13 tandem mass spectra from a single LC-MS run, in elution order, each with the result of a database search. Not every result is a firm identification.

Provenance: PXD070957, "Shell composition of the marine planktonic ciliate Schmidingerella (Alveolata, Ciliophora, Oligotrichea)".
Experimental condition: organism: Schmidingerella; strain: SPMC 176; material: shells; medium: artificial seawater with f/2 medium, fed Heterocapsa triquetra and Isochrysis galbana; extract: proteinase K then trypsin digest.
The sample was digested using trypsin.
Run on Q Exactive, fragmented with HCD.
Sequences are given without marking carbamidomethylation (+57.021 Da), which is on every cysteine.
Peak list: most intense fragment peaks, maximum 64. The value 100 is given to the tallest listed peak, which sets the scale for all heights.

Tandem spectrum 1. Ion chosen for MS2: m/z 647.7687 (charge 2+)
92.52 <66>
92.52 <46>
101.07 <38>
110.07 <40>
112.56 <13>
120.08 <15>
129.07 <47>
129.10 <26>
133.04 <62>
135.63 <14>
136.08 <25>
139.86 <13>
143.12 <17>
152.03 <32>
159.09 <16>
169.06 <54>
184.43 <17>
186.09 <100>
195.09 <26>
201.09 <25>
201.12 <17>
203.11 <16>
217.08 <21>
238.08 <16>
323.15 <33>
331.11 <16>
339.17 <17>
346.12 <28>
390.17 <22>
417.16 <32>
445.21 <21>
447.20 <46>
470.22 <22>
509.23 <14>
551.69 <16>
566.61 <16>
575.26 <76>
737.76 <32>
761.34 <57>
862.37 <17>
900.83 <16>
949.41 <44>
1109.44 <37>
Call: GQCSTWGAGHFS [high]
Elemental formula: C55H75N17O18S
Theoretical neutral mass: 1293.5197 Da
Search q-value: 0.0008
Precursor neutral mass: 1293.523 Da
Cleavage: one end was not made by the enzyme
Order taken from the database: G1-Q2, G7-A8, H10-S12
What each peak is:
* 186.09 = b2
* 575.26 = y6
* 133.04 = imm C(cam)
* 761.34 = y7
* 169.06 = b2-NH3
* 129.07 = internal-GA
* 447.20 = y4
* 949.41 = y9
* 110.07 = imm H
* 101.07 = imm Q
* 1109.44 = y10
* 323.15 = internal-GAGH
* 346.12 = b3
* 195.09 = internal-GH
* 390.17 = y3
* 862.37 = y8
* 159.09 = imm W
* 120.08 = imm F

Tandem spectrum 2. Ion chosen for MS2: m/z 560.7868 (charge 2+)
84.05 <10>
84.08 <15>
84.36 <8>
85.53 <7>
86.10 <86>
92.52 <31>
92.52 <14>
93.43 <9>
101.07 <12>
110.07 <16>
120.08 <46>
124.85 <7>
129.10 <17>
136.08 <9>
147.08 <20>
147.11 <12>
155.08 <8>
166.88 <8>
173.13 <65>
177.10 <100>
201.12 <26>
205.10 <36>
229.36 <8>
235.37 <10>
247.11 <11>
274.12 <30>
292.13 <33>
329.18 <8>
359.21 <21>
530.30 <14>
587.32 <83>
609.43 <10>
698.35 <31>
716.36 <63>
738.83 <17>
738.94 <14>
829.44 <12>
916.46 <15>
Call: GFSIEGPSQAK [high]
Elemental formula: C49H77N13O17
Theoretical neutral mass: 1119.5560 Da
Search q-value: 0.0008
Precursor neutral mass: 1119.559 Da
Cleavage: one end was not made by the enzyme
Order taken from the database: G1-F2, P7-A10
What each peak is:
* 177.10 = a2
* 86.10 = imm L/I
* 587.32 = y6
* 716.36 = y7
* 120.08 = imm F
* 205.10 = b2
* 292.13 = b3
* 698.35 = y7-H2O
* 274.12 = b3-H2O
* 201.12 = y2-NH3
* 129.10 = y1-H2O
* 916.46 = y9
* 84.08 = imm K-NH3
* 530.30 = y5
* 829.44 = y8
* 101.07 = imm Q
* 147.11 = y1
* 84.05 = imm E-H2O
* 329.18 = y3-NH3
* 155.08 = internal-GP

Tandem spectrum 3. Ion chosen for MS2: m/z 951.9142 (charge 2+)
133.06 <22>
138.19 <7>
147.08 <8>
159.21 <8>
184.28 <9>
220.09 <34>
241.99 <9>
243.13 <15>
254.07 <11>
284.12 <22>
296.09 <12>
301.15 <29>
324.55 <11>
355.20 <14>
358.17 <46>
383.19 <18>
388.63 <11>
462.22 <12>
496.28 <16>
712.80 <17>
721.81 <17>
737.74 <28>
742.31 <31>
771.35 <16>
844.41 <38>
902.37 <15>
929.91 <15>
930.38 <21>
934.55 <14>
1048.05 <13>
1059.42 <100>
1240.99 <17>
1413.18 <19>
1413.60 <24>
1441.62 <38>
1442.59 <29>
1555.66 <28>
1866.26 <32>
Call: SRDNGPDGMEPEGVIESN [fairly high]
Elemental formula: C75H119N23O33S
Theoretical neutral mass: 1901.8061 Da
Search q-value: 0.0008
Precursor neutral mass: 1901.814 Da
Cleavage: one end was not made by the enzyme
Order taken from the database: S1-D7, G8-M9, P11-V14, I15-E16
What each peak is:
* 1059.42 = b10
* 844.41 = y8
* 1441.62 = b14
* 220.09 = y2
* 742.31 = b7
* 1413.60 = y14-NH3
* 133.06 = y1
* 284.12 = internal-PEG
* 930.38 = b9
* 383.19 = internal-PEGV
* 712.80 = b14-NH3 2+
* 496.28 = internal-PEGVI
* 902.37 = a9
* 243.13 = internal-IE
* 462.22 = y4

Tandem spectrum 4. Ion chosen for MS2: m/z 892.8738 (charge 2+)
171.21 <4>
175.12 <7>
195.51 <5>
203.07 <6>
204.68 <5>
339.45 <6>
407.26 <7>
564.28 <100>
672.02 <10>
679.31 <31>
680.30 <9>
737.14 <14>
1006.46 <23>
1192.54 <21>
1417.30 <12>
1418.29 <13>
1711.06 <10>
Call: SDSSSEWNNVDPYER [fairly high]
Elemental formula: C74H105N21O31
Theoretical neutral mass: 1783.7285 Da
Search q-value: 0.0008
Precursor neutral mass: 1783.733 Da
Cleavage: one end was not made by the enzyme
Order taken from the database: S1-D2, S3-E6, N8-V10, P12-E14
What each peak is:
* 564.28 = y4
* 679.31 = y5
* 1006.46 = y8
* 1192.54 = y9
* 175.12 = y1
* 203.07 = b2

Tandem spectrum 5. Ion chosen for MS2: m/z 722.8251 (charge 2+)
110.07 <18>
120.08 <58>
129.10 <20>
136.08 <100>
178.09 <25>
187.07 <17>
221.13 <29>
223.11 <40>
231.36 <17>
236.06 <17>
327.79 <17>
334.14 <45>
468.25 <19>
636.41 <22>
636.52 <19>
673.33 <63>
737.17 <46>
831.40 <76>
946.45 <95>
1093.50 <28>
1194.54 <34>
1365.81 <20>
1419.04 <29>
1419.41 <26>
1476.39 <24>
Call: YSTFDGTSYTFR [fairly high]
Elemental formula: C66H89N15O22
Theoretical neutral mass: 1443.6307 Da
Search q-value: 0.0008
Precursor neutral mass: 1443.636 Da
Cleavage: one end was not made by the enzyme
Order taken from the database: Y1-S2, F4-D5, G6-T7, S8-R12
What each peak is:
* 136.08 = imm Y
* 831.40 = y7
* 673.33 = y5
* 120.08 = imm F
* 334.14 = b3-H2O
* 223.11 = a2
* 1194.54 = y10
* 1093.50 = y9

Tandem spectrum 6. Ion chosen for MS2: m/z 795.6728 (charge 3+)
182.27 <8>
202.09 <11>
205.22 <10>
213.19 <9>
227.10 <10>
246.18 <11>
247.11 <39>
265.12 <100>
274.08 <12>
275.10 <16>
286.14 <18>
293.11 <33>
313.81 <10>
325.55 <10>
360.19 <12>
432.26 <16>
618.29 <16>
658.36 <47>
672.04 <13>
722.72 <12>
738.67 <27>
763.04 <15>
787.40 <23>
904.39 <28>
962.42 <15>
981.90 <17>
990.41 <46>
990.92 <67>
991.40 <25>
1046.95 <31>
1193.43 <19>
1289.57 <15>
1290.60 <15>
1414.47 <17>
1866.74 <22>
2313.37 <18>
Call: EYIGDMYSHDGNTDEPEWVK [fairly high]
Elemental formula: C104H145N25O38S
Theoretical neutral mass: 2383.9903 Da
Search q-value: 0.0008
Precursor neutral mass: 2383.997 Da
Cleavage: one end was not made by the enzyme
Order taken from the database: E1-Y2, G4-D5, M6-H9, D10-D14, P16-E17, V19-K20
What each peak is:
* 265.12 = a2
* 990.92 = y17 2+ iso1
* 658.36 = y5
* 990.41 = y17 2+
* 293.11 = b2
* 1046.95 = y18 2+
* 904.39 = y15 2+
* 787.40 = y6
* 286.14 = internal-IGD
* 981.90 = y17-NH3 2+
* 275.10 = b2-H2O
* 432.26 = y3
* 1289.57 = y11
* 246.18 = y2
* 227.10 = internal-EP

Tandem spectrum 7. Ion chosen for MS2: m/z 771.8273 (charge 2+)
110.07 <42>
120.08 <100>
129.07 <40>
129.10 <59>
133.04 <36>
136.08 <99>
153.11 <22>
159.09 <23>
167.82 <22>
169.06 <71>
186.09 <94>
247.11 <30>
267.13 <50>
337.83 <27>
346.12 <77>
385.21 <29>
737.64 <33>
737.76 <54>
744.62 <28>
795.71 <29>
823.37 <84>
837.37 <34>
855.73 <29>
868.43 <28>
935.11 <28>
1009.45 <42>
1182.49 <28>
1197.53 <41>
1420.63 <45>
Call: GQCSTWGAGHFSTF [fairly high]
Elemental formula: C68H91N19O21S
Theoretical neutral mass: 1541.6358 Da
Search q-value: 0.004
Precursor neutral mass: 1541.640 Da
Cleavage: one end was not made by the enzyme
Order taken from the database: G1-Q2, S4-T5, G7-S12, T13-F14
What each peak is:
* 120.08 = imm F
* 186.09 = b2
* 823.37 = y8
* 346.12 = b3
* 169.06 = b2-NH3
* 267.13 = y2
* 110.07 = imm H
* 1009.45 = y9
* 1197.53 = y11
* 129.07 = internal-GA
* 133.04 = imm C(cam)
* 159.09 = imm W

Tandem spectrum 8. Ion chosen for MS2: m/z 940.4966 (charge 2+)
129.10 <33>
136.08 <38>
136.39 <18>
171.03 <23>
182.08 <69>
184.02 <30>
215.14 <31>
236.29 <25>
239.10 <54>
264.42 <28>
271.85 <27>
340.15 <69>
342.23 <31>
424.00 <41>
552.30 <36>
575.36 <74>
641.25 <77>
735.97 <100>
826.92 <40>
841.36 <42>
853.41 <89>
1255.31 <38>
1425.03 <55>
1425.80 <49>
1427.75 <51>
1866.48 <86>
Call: VFKSLPGQNEDLVLTGY [fairly high]
Elemental formula: C86H134N20O27
Theoretical neutral mass: 1878.9727 Da
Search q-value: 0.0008
Precursor neutral mass: 1878.979 Da
Cleavage: one end was not made by the enzyme
Order taken from the database: V1-L5, P6-L12
What each peak is:
* 641.25 = internal-PGQNED
* 575.36 = b5
* 182.08 = y1
* 340.15 = y3
* 239.10 = y2
* 1427.75 = b13
* 136.08 = imm Y
* 552.30 = y5

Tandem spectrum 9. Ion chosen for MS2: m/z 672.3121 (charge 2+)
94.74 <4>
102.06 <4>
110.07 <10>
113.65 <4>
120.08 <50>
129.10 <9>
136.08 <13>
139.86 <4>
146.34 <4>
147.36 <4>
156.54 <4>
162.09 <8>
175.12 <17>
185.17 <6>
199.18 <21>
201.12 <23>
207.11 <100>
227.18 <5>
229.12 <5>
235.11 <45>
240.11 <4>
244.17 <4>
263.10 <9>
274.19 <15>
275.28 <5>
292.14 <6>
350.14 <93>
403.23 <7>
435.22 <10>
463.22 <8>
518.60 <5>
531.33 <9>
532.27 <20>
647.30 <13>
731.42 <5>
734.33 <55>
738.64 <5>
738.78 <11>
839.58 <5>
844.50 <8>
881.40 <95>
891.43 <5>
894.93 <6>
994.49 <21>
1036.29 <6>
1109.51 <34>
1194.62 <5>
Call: SFDIFSDEEVR [high]
Elemental formula: C59H86N14O22
Theoretical neutral mass: 1342.6041 Da
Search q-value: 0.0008
Precursor neutral mass: 1342.610 Da
Cleavage: one end was not made by the enzyme
Order taken from the database: S1-F2
What each peak is:
* 207.11 = a2
* 881.40 = y7
* 350.14 = b3
* 734.33 = y6
* 120.08 = imm F
* 235.11 = b2
* 1109.51 = y9
* 201.12 = internal-DI-CO
* 994.49 = y8
* 532.27 = y4
* 175.12 = y1
* 274.19 = y2
* 647.30 = y5
* 435.22 = a4
* 263.10 = internal-FD
* 463.22 = b4
* 403.23 = y3
* 229.12 = internal-DI
* 102.06 = imm E

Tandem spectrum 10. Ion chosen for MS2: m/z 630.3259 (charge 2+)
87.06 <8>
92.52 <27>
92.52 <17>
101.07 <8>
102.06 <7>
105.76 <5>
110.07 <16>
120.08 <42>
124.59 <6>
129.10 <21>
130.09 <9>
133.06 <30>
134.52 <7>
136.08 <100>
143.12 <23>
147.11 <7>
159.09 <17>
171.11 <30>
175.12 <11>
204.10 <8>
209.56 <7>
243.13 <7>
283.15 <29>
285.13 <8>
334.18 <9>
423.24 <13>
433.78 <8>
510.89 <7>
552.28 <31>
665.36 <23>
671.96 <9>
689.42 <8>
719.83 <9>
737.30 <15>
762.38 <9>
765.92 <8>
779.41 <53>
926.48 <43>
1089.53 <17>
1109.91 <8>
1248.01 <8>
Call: VAYFNIEFTR [high]
Elemental formula: C60H86N14O16
Theoretical neutral mass: 1258.6346 Da
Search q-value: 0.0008
Precursor neutral mass: 1258.637 Da
Cleavage: one end was not made by the enzyme
Order taken from the database: V1-A2, F8-T9
What each peak is:
* 136.08 = imm Y
* 779.41 = y6
* 926.48 = y7
* 120.08 = imm F
* 552.28 = y4
* 171.11 = b2
* 665.36 = y5
* 143.12 = a2
* 1089.53 = y8
* 423.24 = y3
* 175.12 = y1
* 762.38 = y6-NH3
* 334.18 = b3
* 87.06 = imm N
* 102.06 = imm E
* 243.13 = internal-IE

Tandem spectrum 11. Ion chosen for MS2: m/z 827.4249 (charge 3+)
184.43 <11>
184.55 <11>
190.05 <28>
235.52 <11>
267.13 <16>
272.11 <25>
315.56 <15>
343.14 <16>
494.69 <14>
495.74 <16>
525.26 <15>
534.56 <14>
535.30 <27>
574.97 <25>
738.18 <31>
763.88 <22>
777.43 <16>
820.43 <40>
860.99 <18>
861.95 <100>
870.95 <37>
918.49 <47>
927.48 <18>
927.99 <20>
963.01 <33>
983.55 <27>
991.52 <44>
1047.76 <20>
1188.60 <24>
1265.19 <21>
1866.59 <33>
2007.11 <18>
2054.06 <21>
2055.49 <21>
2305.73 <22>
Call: LGQHVPTLHPTSEELTIAGMTFT [fairly high]
Elemental formula: C110H174N28O35S
Theoretical neutral mass: 2479.2417 Da
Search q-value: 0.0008
Precursor neutral mass: 2479.253 Da
Cleavage: one end was not made by the enzyme
Order taken from the database: L1-V5, P6-H9, P10-E14, M20-T21, F22-T23
What each peak is:
* 861.95 = b16-H2O 2+
* 918.49 = b17-H2O 2+
* 991.52 = b19 2+
* 820.43 = b15 2+
* 870.95 = b16 2+
* 963.01 = b18 2+
* 535.30 = b5
* 983.55 = b9
* 763.88 = b14 2+
* 927.48 = b17 2+
* 267.13 = y2

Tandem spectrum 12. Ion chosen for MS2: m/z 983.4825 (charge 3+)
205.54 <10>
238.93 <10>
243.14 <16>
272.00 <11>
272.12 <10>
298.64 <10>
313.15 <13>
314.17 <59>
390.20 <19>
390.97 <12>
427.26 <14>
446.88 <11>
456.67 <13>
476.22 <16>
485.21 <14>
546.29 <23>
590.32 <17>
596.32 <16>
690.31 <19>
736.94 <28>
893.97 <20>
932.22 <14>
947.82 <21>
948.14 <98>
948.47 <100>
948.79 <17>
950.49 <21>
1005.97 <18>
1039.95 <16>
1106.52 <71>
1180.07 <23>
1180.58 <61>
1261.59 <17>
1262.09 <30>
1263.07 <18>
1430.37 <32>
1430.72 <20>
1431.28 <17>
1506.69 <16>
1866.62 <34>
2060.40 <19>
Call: ALEIYFPSQYVDQAELEKYDGVDAGK [low]
Precursor neutral mass: 2947.426 Da
What each peak is:
* 1106.52 = y20 2+
* 1180.58 = y21 2+ iso1
* 314.17 = b3
* 1262.09 = y22 2+ iso1
* 546.29 = y6
* 1180.07 = y21 2+
* 390.20 = y4
* 1005.97 = y18-NH3 2+
* 1261.59 = y22 2+
* 590.32 = b5
* 476.22 = internal-PSQY
* 427.26 = b4
* 313.15 = internal-PSQ
* 272.12 = internal-DGV

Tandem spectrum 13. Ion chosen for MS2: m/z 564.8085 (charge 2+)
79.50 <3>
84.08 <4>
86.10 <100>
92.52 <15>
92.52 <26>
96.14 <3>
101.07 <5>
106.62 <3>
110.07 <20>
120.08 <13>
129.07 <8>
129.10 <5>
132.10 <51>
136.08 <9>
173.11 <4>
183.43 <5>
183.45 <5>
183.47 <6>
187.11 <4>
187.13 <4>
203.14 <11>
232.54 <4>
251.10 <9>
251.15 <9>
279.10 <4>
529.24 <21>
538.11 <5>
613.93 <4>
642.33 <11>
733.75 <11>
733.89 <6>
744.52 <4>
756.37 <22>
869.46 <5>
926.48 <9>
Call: DYIHINIGAL [high]
Elemental formula: C52H81N13O15
Theoretical neutral mass: 1127.5975 Da
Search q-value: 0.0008
Precursor neutral mass: 1127.602 Da
Cleavage: one end was not made by the enzyme
Order taken from the database: D1-Y2, I3-H4
What each peak is:
* 86.10 = imm L/I
* 132.10 = y1
* 756.37 = b6
* 529.24 = b4
* 110.07 = imm H
* 642.33 = b5
* 203.14 = y2
* 136.08 = imm Y
* 251.15 = internal-IH
* 251.10 = a2
* 926.48 = b8
* 129.07 = internal-GA
* 869.46 = b7
* 101.07 = internal-GA-CO
* 279.10 = b2